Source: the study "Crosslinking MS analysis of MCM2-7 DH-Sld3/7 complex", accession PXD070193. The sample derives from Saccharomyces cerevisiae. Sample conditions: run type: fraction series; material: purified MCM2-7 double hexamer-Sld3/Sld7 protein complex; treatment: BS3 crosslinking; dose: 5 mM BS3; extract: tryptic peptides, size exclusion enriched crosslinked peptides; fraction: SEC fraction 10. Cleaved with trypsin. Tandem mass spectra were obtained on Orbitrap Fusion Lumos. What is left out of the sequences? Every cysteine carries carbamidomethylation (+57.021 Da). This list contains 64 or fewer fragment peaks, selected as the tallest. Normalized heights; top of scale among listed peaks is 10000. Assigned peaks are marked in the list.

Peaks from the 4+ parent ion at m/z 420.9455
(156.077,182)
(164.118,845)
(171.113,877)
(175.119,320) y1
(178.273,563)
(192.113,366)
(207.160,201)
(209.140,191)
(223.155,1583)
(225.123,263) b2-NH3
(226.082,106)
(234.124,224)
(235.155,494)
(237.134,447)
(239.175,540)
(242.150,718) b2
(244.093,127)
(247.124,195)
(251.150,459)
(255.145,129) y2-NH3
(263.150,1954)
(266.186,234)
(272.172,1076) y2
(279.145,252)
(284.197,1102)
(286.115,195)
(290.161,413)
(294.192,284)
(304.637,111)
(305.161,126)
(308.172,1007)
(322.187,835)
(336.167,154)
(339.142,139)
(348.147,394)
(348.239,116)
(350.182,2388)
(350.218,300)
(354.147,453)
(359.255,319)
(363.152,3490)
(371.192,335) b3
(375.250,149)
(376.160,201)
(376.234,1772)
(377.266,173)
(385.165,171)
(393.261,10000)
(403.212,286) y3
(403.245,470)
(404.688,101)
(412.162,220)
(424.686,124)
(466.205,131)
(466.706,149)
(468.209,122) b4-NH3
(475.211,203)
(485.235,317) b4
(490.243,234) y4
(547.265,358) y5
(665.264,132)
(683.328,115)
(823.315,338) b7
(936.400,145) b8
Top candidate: IQENANEIPTGSMPR plus an aluminium ion in place of three protons (+23.958 Da), site not determined (40%)
Measured neutral mass: 1679.753 Da